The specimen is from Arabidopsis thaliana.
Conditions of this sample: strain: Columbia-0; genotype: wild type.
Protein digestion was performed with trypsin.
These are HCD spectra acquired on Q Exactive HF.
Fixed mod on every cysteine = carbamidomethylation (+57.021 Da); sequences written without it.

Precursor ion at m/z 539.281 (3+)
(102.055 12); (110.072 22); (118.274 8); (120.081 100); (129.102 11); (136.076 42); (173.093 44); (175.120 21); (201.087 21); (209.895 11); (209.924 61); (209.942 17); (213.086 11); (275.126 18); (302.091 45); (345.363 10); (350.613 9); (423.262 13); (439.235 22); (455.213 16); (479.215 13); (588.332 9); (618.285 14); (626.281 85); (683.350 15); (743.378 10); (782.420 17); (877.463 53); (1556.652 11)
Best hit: HHGFFIPDIEYLK
Estimated confidence: very likely
Mods: none; Formula: C79H110N18O19; Explained intensity: 56%; Protein's organism: Arabidopsis thaliana; Neutral mass: 1614.821 Da; Residues whose order the peaks leave open: G3-F4, P7-E10, Y11-K13
Fragment annotation: 102.055 is imm. E | 110.072 is imm. H | 120.081 is imm. F | 129.102 is y(1)-18 | 136.076 is imm. Y | 213.086 is int PD | 275.126 is b(2) | 423.262 is y(3) | 439.235 is y(7)^2 | 455.213 is int PDIE | 479.215 is b(4) | 626.281 is b(5) | 877.463 is y(7)